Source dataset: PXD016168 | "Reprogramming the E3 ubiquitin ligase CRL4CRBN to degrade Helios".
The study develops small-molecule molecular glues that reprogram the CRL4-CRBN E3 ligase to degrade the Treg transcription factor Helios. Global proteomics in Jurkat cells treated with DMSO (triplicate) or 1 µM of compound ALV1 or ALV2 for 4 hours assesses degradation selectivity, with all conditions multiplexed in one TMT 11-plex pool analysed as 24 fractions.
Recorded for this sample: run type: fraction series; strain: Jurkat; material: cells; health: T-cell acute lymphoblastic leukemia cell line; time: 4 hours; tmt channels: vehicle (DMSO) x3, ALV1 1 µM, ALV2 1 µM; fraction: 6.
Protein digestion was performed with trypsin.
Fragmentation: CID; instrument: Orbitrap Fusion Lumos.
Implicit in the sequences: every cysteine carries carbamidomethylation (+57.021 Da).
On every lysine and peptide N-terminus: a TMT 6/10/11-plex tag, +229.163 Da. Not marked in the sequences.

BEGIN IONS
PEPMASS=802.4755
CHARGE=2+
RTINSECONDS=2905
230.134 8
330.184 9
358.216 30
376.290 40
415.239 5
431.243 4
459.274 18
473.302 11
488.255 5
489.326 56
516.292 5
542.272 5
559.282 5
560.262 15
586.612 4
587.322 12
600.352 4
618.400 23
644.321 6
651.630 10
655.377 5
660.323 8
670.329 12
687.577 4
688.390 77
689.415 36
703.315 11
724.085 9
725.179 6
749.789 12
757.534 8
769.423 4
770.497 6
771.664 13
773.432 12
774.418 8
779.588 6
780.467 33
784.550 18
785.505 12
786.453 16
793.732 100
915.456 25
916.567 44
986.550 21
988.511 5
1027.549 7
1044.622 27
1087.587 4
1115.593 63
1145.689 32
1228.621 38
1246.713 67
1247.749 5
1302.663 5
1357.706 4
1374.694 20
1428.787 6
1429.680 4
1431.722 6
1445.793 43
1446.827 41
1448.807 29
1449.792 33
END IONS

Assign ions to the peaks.
618.400 y3 | 916.567 y6 | 1044.622 y7 | 1145.689 y8 | 1246.713 y9 | 459.274 b2 | 688.390 b4 | 986.550 b7 | 1115.593 b8 | 786.453 y5-NH3 | 1087.587 a8

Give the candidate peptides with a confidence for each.
  QTTQINAELK	99%

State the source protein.
Oxidoreductase NAD-binding domain-containing protein 1 (OXNAD1, Q96HP4), residues 248 to 257.